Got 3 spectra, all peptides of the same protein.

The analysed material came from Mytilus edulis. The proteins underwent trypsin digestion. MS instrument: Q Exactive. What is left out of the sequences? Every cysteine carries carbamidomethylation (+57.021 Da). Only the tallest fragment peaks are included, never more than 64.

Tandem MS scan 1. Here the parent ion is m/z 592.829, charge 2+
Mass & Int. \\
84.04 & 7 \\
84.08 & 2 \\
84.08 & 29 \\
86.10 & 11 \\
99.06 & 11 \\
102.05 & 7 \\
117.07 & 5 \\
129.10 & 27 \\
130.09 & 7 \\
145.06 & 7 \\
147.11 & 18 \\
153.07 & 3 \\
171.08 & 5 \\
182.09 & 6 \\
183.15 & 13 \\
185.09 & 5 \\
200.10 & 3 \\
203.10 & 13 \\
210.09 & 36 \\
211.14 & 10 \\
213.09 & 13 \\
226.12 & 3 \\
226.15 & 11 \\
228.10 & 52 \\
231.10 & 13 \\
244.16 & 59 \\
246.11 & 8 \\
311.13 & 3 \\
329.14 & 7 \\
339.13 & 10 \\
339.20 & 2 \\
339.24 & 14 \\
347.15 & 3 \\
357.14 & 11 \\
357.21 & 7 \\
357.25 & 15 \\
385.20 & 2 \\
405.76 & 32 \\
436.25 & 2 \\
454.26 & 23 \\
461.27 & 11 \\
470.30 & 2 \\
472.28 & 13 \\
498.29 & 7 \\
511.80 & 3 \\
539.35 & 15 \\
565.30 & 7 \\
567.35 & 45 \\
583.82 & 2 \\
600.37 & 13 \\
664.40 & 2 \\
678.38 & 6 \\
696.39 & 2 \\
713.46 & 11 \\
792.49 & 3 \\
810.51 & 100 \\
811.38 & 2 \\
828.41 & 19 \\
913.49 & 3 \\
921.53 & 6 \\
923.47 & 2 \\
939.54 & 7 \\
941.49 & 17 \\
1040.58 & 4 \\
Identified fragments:
- 810.51: y7
- 244.16: y2
- 228.10: b3-H2O
- 567.35: int. PLKDL
- 405.76: y7²⁺
- 84.08: K-NH3 immonium
- 129.10: y1-H2O
- 454.26: y4-H2O
- 828.41: b8
- 147.11: y1
- 941.49: b9
- 357.25: y3
- 339.24: y3-H2O
- 203.10: int. TE-CO
- 472.28: y4
- 231.10: int. TE
- 213.09: int. TE-H2O
- 183.15: int. PL-CO
- 600.37: y5
- 357.14: b4-H2O
- 226.15: y2-H2O
- 461.27: y8-H2O²⁺
- 713.46: y6
- 86.10: L/I immonium
- 211.14: int. PL
- 246.11: b3
- 84.04: E-H2O immonium
- 145.06: b2
- 357.21: int. LKD
- 102.05: E immonium
- 130.09: y1-NH3
- 939.54: y8
- 921.53: y8-H2O
- 117.07: a2
- 792.49: y7-H2O
- 511.80: y9-H2O²⁺
- 811.38: b8-NH3
- 470.30: int. LKDL
- 583.82: precursor-H2O²⁺
Best candidate: GSTEPLKDLPK
Est. probability: 99%

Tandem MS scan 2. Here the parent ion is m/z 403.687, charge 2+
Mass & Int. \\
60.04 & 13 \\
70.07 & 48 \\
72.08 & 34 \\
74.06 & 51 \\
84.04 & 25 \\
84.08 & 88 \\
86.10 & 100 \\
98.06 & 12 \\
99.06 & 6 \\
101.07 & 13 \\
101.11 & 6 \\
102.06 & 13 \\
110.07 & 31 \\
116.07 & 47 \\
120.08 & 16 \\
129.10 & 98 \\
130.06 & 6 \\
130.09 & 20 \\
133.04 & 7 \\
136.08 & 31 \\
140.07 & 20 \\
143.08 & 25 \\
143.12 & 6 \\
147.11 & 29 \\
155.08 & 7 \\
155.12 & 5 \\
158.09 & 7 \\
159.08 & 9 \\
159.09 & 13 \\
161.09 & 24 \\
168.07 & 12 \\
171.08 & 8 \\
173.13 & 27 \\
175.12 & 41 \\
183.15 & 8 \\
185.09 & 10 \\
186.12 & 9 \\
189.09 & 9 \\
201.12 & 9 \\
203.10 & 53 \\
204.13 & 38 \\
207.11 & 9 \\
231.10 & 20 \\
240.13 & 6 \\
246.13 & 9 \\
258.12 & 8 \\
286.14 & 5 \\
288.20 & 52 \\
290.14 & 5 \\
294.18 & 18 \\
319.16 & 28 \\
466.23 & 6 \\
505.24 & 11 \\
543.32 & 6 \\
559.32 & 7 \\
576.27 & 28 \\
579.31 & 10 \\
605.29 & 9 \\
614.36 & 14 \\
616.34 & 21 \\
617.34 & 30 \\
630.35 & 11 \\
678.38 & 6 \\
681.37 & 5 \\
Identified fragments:
- 129.10: y1-H2O
- 84.08: K-NH3 immonium
- 203.10: a2
- 74.06: a1
- 204.13: y2
- 147.11: y1
- 319.16: y3
- 576.27: y5
- 84.04: E-H2O immonium
- 130.09: y1-NH3
- 231.10: b2
- 102.06: E immonium
- 159.09: W immonium
- 505.24: y4
- 186.12: y2-H2O
- 101.11: K immonium
Best candidate: TEAWDGK
Est. probability: 99%

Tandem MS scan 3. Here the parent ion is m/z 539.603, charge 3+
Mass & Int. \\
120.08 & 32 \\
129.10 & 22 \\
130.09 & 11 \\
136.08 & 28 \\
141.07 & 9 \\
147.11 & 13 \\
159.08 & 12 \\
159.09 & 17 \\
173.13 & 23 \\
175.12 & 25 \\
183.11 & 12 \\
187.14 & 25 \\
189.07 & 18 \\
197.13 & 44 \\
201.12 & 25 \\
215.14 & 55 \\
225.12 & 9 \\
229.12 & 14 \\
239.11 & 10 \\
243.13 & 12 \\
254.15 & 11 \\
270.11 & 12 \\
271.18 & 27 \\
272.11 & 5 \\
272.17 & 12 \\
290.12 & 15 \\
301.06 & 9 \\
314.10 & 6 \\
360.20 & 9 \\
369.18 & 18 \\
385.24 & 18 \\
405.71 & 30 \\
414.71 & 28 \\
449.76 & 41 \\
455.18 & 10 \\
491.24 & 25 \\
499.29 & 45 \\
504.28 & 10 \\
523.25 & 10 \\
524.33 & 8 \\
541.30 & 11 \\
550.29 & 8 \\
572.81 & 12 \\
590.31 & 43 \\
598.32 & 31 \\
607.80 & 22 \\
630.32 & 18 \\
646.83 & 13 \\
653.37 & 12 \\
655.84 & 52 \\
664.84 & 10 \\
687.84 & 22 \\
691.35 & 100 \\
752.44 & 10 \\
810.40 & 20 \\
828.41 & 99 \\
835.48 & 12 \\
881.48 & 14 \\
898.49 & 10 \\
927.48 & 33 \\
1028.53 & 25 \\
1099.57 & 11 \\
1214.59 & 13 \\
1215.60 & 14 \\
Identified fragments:
- 691.35: y6
- 828.41: y7
- 215.14: int. TL
- 197.13: int. TL-H2O
- 590.31: y5
- 927.48: y8
- 405.71: y7-H2O²⁺
- 414.71: y7²⁺
- 187.14: int. TL-CO
- 1028.53: y9
- 201.12: int. TV
- 491.24: y4
- 175.12: y1
- 173.13: int. TV-CO
- 607.80: y11²⁺
- 810.40: y7-H2O
- 189.07: b2
- 290.12: b3
- 1215.60: y11 M+1
- 229.12: int. LD
- 1214.59: y11
- 183.11: int. TV-H2O
- 159.08: int. GT
- 1099.57: y10
- 239.11: int. HT
- 360.20: y3
- 141.07: int. GT-H2O
- 550.29: y10²⁺
- 272.11: b3-H2O
Best candidate: MGTLDATVHTVMANR
Est. probability: 99%

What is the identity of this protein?
protein disulfide-isomerase (MEDL_3783, A0A8S3PWP0).

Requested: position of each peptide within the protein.
MGTLDATVHTVMANR (70-84), GSTEPLKDLPK (250-260), TEAWDGK (264-270).

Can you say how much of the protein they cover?
The protein has 294 residues and they cover 33 of them (11%).